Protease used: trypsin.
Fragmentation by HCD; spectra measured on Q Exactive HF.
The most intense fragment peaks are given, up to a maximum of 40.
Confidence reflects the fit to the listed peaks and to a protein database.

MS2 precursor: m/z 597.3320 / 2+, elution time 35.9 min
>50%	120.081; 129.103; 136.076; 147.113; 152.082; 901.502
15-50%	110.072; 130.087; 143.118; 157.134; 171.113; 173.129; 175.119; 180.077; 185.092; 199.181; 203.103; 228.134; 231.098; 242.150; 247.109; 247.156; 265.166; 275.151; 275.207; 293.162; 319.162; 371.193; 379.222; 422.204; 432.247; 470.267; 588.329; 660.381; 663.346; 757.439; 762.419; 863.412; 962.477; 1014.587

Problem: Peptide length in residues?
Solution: Residues: 10.

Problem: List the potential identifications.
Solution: [Acetyl]-HIEIQVLGDK, probability 85%

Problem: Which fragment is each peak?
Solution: 152.082 is a1 | 129.103 is y1-H2O | 901.502 is y8 | 147.113 is y1 | 265.166 is a2 | 110.072 is imm H | 130.087 is y1-NH3 | 432.247 is y4 | 293.162 is b2 | 319.162 is y3 | 275.151 is b2-H2O | 663.346 is b5 | 1014.587 is y9 | 180.077 is b1 | 371.193 is internal EIQ | 242.150 is internal IQ | 588.329 is precursor-H2O^2 | 143.118 is internal LG-CO | 762.419 is b6 | 422.204 is b3 | 171.113 is internal LG | 228.134 is internal QV